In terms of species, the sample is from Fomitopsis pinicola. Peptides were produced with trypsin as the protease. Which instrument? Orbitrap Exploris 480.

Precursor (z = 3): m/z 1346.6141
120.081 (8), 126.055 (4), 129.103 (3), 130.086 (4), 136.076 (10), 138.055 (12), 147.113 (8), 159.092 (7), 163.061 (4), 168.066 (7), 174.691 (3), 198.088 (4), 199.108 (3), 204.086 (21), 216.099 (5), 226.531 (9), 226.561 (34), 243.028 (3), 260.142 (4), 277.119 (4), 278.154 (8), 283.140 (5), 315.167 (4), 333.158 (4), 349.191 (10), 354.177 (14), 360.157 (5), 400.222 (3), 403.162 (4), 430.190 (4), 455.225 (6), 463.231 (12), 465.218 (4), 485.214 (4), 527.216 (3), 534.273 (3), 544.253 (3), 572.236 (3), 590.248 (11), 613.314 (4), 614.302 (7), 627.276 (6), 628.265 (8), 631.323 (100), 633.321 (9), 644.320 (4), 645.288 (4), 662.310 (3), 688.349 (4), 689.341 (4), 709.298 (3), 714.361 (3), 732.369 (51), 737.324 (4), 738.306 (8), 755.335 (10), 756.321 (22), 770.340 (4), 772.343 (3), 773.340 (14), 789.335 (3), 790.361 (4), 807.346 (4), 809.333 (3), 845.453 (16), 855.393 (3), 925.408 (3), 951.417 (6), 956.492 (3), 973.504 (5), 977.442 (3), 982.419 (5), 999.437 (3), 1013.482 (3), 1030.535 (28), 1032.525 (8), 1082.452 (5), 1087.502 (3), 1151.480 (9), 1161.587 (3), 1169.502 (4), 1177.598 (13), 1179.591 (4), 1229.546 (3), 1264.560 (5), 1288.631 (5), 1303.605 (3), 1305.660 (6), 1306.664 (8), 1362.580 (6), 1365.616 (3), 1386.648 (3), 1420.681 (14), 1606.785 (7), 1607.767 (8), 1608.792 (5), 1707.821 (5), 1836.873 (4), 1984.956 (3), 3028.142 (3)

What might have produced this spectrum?
1. GSAVDNTQPEFTDPTYMSIFETWDQFGQITPANAMK [99%]

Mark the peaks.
[(120.081, "Imm-F"), (129.103, "y1-H2O"), (130.086, "y1-NH3"), (136.076, "Imm-Y"), (147.113, "y1"), (159.092, "Imm-W"), (198.088, "b3-H2O"), (199.108, "int PT"), (216.099, "b3"), (260.142, "y2-H2O"), (277.119, "int EF"), (278.154, "y2"), (283.140, "int PAN"), (315.167, "b4"), (333.158, "int QFG"), (349.191, "y3"), (354.177, "int PANA"), (403.162, "int TWD"), (430.190, "b5"), (463.231, "y4"), (485.214, "int PANAM"), (527.216, "b6-NH3"), (534.273, "y5"), (590.248, "int PEFTD"), (614.302, "y6-NH3"), (627.276, "b7-H2O"), (628.265, "b7-NH3"), (631.323, "y6"), (644.320, "y12-H2O++"), (645.288, "b7"), (714.361, "y7-H2O"), (732.369, "y7"), (755.335, "b8-H2O"), (756.321, "b8-NH3"), (773.340, "b8"), (845.453, "y8"), (956.492, "y9-NH3"), (973.504, "y9"), (982.419, "b10-NH3"), (999.437, "b10"), (1030.535, "y10"), (1177.598, "y11"), (1229.546, "b12-H2O"), (1288.631, "y12-NH3"), (1305.660, "y12"), (1306.664, "y12 isotope"), (1362.580, "b13"), (1420.681, "y13"), (1606.785, "y14"), (1707.821, "y15"), (1836.873, "y16")]

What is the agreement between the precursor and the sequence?
theoretical_mz=1346.6118; error=+1.7 ppm.

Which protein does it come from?
Beta-xylanase (FOMPIDRAFT_150545, S8EDU8, Fomitopsis schrenkii), residues 56 to 91.

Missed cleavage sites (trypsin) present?
The peptide contains none.

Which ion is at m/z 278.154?
You are looking at y2 at m/z 278.154, which corresponds to the last 2 residues (MK), charge 1+.